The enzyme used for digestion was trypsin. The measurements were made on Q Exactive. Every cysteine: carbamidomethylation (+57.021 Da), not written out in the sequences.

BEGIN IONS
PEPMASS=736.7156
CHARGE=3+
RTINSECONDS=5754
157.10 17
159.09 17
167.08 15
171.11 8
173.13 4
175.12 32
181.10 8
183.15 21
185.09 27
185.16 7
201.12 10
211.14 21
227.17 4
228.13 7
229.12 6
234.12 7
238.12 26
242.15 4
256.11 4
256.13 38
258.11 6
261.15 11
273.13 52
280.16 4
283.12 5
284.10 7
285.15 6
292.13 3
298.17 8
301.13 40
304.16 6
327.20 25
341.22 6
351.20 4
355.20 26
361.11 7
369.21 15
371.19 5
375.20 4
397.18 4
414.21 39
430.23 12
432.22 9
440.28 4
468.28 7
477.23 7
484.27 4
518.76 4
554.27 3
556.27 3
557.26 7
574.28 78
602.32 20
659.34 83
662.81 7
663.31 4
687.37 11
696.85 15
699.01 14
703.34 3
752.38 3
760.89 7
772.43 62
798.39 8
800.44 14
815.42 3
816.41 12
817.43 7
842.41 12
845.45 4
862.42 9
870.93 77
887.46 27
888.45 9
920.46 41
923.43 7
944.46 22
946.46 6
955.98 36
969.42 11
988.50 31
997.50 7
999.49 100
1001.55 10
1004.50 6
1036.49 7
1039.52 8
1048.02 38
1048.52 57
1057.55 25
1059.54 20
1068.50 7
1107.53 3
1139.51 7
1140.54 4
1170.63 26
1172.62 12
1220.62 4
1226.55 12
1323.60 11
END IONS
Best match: no confident match
Precursor neutral mass: 2207.125 Da